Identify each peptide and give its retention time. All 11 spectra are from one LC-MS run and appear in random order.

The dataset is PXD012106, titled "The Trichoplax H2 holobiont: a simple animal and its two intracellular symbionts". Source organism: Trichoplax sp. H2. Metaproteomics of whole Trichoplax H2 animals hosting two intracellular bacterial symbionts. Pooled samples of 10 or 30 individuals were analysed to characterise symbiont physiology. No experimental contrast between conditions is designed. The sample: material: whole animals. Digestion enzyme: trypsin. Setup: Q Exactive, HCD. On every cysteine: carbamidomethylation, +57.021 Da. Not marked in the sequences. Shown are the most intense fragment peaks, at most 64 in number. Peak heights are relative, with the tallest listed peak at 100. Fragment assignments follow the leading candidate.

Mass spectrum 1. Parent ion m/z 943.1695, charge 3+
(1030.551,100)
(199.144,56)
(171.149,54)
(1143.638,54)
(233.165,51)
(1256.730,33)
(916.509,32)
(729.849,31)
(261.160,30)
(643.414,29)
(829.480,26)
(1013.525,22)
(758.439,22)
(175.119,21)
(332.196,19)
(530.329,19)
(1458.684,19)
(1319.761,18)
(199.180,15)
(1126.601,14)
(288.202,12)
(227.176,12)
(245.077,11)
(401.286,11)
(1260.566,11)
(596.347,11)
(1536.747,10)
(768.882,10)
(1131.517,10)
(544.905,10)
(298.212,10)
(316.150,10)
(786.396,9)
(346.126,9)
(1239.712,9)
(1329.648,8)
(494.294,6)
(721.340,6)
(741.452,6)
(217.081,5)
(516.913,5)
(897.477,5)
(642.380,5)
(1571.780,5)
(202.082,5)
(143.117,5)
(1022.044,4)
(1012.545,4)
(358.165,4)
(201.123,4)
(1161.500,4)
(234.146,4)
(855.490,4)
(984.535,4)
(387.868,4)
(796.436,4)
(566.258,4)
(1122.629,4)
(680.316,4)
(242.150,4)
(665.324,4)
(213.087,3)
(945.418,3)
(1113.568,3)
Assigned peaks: y1 at 175.119 | y2 at 288.202 | y3 at 401.286 | y4 at 530.329 | y5 at 643.414 | y6 at 758.439 | y7 at 829.480 | y8 at 916.509 | y9 at 1030.551 | y10 at 1143.638 | y11 at 1256.730 | b2 at 199.144 | b3 at 298.212 | b6 at 642.380 | b7 at 741.452 | b8 at 855.490 | b9 at 984.535 | b10 at 1113.568 | b12 at 1329.648 | b12^2 at 665.324 | b13 at 1458.684 | b13^2 at 729.849 | b14 at 1571.780 | b14^2 at 786.396 | y9-18 at 1012.545 | y9-17 at 1013.525 | y10-17 at 1126.601 | b13-17^2 at 721.340 | a2 at 171.149 | int IL-28 at 199.180 | int NS at 202.082 | int DT at 217.081 | int IL at 227.176 | int DE at 245.077 | int VDT at 316.150 | int ETD at 346.126
Top hit: VVVDTKVNEETDEILINSADIEILR (prob. 99%)
RT: 394.8 min

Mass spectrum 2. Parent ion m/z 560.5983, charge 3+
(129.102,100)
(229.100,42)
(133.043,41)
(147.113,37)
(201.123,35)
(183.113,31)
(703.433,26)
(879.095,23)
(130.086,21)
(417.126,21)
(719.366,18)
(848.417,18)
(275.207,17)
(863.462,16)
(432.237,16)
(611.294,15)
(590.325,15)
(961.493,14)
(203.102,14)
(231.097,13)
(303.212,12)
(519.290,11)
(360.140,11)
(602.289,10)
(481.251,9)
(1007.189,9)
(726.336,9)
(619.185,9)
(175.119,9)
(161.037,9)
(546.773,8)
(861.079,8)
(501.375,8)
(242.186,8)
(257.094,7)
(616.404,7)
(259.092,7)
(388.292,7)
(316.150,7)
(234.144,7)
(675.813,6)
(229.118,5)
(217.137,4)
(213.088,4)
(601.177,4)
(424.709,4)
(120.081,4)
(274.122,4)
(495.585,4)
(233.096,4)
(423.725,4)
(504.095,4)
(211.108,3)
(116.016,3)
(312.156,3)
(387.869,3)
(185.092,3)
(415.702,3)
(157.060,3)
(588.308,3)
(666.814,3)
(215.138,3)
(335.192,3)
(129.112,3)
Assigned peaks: y1 at 175.119 | y2 at 303.212 | y4 at 519.290 | y5 at 590.325 | y6 at 719.366 | y7 at 848.417 | y7^2 at 424.709 | y8 at 961.493 | y8^2 at 481.251 | y9^2 at 546.773 | y10^2 at 611.294 | y11^2 at 675.813 | y12^2 at 726.336 | b2 at 229.118 | y7-18^2 at 415.702 | y10-18^2 at 602.289 | y11-18^2 at 666.814 | b2-18 at 211.108 | b3-18 at 312.156 | a2 at 201.123 | int TEE at 360.140 | immonium R at 129.112
Top hit: EVTEEMLEEASEKR (prob. 99%)
RT: 344.3 min

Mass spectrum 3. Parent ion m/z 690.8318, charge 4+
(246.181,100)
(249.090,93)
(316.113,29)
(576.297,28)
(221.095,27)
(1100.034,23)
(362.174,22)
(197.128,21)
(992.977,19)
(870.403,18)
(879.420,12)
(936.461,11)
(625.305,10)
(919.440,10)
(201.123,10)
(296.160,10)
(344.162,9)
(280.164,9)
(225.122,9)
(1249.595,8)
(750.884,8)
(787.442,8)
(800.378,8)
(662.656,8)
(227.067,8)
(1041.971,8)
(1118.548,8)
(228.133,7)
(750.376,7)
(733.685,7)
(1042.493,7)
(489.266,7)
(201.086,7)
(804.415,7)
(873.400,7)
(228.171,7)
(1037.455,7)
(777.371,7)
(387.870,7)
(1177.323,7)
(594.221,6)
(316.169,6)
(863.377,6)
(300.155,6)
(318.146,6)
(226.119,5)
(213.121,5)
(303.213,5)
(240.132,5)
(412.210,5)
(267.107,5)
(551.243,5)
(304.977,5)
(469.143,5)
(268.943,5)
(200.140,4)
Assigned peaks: y2 at 246.181 | y5 at 489.266 | y6 at 576.297 | y8 at 804.415 | y9 at 919.440 | y11 at 1118.548 | y12 at 1249.595 | y12^2 at 625.305 | y14^2 at 750.376 | y16^2 at 879.420 | y18^2 at 992.977 | y20^2 at 1100.034 | y20^3 at 733.685 | y22^3 at 800.378 | b2 at 249.090 | b3 at 362.174 | y2-18 at 228.171 | y16-18^2 at 870.403 | b3-18 at 344.162 | a2 at 221.095 | int AK at 200.140 | int AE at 201.086 | int LS at 201.123 | int NL at 228.133 | int EH at 267.107 | int AED at 316.113 | int IMA at 316.169 | y14^2 M+1 at 750.884
Top hit: M[Oxidation]TLAEDVNLEEHIMAKDDLSGADVK (prob. 99%)
RT: 389.0 min

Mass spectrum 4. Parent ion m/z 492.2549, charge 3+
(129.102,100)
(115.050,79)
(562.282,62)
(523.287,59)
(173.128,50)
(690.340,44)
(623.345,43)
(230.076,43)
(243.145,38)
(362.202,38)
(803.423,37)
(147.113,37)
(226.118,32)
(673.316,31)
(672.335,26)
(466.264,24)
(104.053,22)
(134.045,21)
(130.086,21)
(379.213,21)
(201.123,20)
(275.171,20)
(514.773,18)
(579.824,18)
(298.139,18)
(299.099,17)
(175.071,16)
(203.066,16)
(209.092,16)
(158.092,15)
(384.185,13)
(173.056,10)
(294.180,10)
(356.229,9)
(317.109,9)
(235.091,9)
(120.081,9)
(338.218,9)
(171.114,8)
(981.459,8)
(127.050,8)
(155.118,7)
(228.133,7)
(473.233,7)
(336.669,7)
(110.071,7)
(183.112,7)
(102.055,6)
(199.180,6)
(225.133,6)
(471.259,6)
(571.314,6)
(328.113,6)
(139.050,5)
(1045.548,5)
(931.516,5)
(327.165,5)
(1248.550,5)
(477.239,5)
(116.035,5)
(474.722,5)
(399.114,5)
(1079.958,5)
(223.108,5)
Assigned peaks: y1 at 147.113 | y3 at 275.171 | y4 at 362.202 | y6 at 562.282 | y7 at 690.340 | y8 at 803.423 | y9 at 931.516 | y9^2 at 466.264 | y10 at 1045.548 | y10^2 at 523.287 | y11^2 at 579.824 | y12^2 at 623.345 | b2 at 115.050 | b3 at 230.076 | b4 at 317.109 | b7 at 672.335 | b7^2 at 336.669 | y1-18 at 129.102 | y1-17 at 130.086 | y2-17 at 201.123 | y5-18 at 473.233 | y7-17 at 673.316 | y10-17^2 at 514.773 | y11-17^2 at 571.314 | b4-18 at 299.099 | int GD at 173.056 | int DS-28 at 175.071 | int DS at 203.066 | int IN at 228.133 | int NK at 243.145 | int INK at 356.229 | immonium E at 102.055
Top hit: GGDSINKLQAESGAK (prob. 99%)
RT: 306.9 min

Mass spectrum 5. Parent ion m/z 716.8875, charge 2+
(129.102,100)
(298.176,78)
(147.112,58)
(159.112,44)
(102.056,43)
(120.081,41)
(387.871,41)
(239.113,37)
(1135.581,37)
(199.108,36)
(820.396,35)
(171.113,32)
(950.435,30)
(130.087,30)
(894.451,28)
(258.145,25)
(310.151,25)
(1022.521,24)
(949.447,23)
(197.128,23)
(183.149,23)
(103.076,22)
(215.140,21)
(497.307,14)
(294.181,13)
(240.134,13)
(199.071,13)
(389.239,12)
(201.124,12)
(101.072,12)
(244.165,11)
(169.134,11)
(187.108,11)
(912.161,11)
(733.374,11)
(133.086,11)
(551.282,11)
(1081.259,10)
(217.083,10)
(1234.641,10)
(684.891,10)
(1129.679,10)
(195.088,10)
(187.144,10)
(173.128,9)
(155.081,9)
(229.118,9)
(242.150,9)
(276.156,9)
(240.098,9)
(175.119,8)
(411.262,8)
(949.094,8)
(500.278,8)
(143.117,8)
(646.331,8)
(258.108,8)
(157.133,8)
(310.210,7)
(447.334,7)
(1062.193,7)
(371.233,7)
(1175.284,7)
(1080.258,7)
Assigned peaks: y1 at 147.112 | y2 at 294.181 | y4 at 551.282 | y7 at 894.451 | y8 at 1022.521 | b2 at 199.108 | b3 at 298.176 | b4 at 411.262 | y1-18 at 129.102 | y1-17 at 130.087 | a2 at 171.113 | int PVI at 310.210 | immonium Q at 101.072 | immonium E at 102.056 | immonium F at 120.081
Top hit: TPVIQTIEEQFK (prob. 99%)
RT: 380.1 min

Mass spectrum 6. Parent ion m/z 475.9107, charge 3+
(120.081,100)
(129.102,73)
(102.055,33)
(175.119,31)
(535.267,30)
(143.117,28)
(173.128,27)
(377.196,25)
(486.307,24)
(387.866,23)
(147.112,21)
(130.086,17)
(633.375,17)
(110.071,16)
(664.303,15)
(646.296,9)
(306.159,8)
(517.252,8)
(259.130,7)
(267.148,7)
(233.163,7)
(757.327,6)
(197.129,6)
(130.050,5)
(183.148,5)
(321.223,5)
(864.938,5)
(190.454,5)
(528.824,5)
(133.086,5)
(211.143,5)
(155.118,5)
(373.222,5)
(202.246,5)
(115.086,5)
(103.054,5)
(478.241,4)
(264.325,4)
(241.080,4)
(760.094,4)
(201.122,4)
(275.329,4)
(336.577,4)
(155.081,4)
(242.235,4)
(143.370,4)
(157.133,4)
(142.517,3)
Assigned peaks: y1 at 175.119 | y2 at 306.159 | y3 at 377.196 | y4 at 478.241 | y5 at 535.267 | y6 at 664.303 | b4 at 486.307 | b5 at 633.375 | y5-18 at 517.252 | y5-18^2 at 259.130 | y6-18 at 646.296 | int PI-28 at 183.148 | int PI at 211.143 | immonium E at 102.055 | immonium F at 120.081
Top hit: KPIFFEEGTAMR (prob. 99%)
RT: 376.1 min

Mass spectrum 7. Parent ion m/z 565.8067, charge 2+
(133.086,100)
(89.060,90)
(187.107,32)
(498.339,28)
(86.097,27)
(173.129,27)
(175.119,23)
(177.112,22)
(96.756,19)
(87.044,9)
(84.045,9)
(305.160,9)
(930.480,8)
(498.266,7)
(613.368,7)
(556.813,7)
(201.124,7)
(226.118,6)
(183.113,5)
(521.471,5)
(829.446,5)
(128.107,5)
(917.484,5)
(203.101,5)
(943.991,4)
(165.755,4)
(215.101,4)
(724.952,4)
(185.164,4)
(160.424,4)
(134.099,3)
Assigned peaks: y1 at 175.119 | y4 at 498.339 | y5 at 613.368 | y7 at 829.446 | y8 at 930.480 | b2 at 201.124 | b2-18 at 183.113 | a2 at 173.129 | immonium L/I at 86.097
Top hit: VTTTDDPIIR (prob. 99%)
RT: 283.2 min

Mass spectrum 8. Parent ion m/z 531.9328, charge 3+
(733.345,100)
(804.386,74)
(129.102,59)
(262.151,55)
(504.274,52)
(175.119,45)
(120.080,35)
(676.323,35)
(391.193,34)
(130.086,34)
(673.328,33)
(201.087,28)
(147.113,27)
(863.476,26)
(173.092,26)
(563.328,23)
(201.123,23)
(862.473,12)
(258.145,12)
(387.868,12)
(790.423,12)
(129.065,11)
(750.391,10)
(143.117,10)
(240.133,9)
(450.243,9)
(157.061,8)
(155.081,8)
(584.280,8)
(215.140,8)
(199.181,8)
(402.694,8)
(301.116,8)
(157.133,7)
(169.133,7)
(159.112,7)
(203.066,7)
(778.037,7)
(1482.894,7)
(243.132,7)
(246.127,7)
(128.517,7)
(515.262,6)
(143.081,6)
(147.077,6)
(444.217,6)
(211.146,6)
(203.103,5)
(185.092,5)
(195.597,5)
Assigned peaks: y1 at 175.119 | y2 at 262.151 | y3 at 391.193 | y4 at 504.274 | y6 at 676.323 | y7 at 733.345 | y8 at 804.386 | y8^2 at 402.694 | b2 at 258.145 | b2-18 at 240.133 | b4-18 at 444.217 | b5-18 at 515.262 | b7-18 at 673.328 | int GA at 129.065 | int AA at 143.081 | int LE-28 at 215.140 | int LE at 243.132 | int AGGD at 301.116 | immonium F at 120.080
Top hit: EKFGAASVAGGDLESR (prob. 99%)
RT: 336.8 min

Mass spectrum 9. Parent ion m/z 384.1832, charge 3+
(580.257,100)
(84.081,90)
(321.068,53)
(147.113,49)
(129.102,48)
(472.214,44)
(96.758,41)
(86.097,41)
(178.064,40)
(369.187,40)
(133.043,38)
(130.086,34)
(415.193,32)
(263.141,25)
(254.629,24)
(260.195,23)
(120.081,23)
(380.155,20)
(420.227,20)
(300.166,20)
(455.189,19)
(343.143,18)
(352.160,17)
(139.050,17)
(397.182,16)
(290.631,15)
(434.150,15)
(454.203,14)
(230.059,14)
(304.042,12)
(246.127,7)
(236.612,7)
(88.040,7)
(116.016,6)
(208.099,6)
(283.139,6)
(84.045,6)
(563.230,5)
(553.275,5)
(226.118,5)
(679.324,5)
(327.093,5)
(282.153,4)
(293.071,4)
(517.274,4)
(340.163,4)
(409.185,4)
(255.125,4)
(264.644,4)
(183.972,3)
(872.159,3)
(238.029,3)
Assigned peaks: y1 at 147.113 | y2 at 260.195 | y3 at 420.227 | y4 at 580.257 | y4^2 at 290.631 | y5 at 679.324 | y5^2 at 340.163 | b3 at 300.166 | b4 at 415.193 | b4^2 at 208.099 | b5 at 472.214 | b5^2 at 236.612 | y1-18 at 129.102 | y1-17 at 130.086 | y4-17 at 563.230 | b3-18 at 282.153 | b3-17 at 283.139 | b4-18 at 397.182 | b5-18 at 454.203 | b5-17 at 455.189 | b6-18 at 553.275 | int CC-28 at 293.071 | int CC at 321.068 | int CCI at 434.150 | immonium K-17 at 84.081 | immonium L/I at 86.097 | immonium D at 88.040 | immonium C(cam) at 133.043
Top hit: KGNDGVCCIK (prob. 99%)
RT: 303.5 min

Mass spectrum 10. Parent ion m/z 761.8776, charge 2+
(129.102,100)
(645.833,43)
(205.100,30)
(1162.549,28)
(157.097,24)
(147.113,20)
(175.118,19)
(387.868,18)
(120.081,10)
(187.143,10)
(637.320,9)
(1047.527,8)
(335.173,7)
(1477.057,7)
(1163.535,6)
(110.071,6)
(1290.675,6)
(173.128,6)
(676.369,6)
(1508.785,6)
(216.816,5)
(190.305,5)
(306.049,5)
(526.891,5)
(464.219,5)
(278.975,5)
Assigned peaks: y1 at 147.113 | y3 at 335.173 | y4 at 464.219 | y6 at 676.369 | y9 at 1047.527 | y10 at 1162.549 | y11 at 1290.675 | y11^2 at 645.833 | y1-18 at 129.102 | y11-17^2 at 637.320 | a2 at 205.100
Top hit: TMKDELEVIEGMK (prob. 99%)
RT: 380.8 min

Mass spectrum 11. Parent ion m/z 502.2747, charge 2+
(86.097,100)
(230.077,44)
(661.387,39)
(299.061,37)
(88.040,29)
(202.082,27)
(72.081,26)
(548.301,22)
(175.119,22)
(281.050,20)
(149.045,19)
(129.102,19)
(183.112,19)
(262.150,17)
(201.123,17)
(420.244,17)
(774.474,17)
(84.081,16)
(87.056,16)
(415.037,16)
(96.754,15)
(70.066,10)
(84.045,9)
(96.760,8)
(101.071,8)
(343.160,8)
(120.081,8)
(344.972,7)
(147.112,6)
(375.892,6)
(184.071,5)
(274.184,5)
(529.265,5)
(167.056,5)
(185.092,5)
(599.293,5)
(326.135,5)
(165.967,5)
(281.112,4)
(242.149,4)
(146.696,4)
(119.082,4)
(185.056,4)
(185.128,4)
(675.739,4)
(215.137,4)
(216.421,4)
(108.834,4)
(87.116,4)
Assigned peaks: y1 at 147.112 | y4 at 420.244 | y5 at 548.301 | y6 at 661.387 | y7 at 774.474 | b2 at 230.077 | b3 at 343.160 | y1-18 at 129.102 | b3-17 at 326.135 | a1 at 87.056 | a2 at 202.082 | int LQ at 242.149 | immonium Q-17 at 84.045 | immonium K-17 at 84.081 | immonium L/I at 86.097 | immonium D at 88.040 | immonium Q at 101.071
Top hit: NDILQATTK (prob. 99%)
RT: 276.9 min